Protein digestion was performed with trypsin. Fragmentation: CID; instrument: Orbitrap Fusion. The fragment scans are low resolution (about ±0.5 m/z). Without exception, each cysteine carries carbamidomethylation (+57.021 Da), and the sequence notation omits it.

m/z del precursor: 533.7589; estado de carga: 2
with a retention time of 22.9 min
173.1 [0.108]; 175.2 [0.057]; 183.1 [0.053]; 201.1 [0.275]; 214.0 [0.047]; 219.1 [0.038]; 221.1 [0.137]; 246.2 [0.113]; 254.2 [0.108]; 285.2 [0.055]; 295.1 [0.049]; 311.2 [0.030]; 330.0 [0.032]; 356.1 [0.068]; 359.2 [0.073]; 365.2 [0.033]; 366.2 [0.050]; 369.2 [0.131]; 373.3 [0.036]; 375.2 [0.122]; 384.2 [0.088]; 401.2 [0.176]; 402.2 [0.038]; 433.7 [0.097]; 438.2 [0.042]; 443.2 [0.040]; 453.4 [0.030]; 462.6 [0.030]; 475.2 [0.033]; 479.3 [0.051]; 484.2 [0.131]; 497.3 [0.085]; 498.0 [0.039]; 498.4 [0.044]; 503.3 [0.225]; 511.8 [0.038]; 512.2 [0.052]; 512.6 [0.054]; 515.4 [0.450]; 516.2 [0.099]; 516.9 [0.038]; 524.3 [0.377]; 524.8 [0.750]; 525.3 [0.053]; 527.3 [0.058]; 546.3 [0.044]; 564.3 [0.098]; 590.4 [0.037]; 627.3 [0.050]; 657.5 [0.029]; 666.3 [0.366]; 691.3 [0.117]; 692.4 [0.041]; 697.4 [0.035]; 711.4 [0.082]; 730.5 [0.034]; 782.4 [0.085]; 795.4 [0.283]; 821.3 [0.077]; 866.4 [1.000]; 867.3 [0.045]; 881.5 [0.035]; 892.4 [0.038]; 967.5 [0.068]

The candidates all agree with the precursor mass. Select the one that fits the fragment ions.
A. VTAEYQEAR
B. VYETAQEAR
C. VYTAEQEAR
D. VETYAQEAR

Choice A (VTAEYQEAR). Matches (b and y ions) = 16 for A, 11 for B, 11 for C and 12 for D.

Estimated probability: 99%
Peaks accounted for:
- y(1) +R, 175.2
- y(2) +A, 246.2
- y(3) +E, 375.2
- y(4) +Q, 503.3
- y(5) +Y, 666.3
- y(6) +E, 795.4
- y(7) +A, 866.4
- y(7)++, 433.7
- y(8) +T, 967.5
- y(8)++, 484.2
- b(2) +VT, 201.1
- b(4) +AE, 401.2
- b(5) +Y, 564.3
- b(7) +QE, 821.3
- b(8) +A, 892.4
- b(2)-H2O, 183.1
- b(3)-H2O, 254.2
- b(5)-H2O, 546.3
- a(2), 173.1
- p-H2O++, 524.8
- b(4) 13C, 402.2
- y(7) 13C, 867.3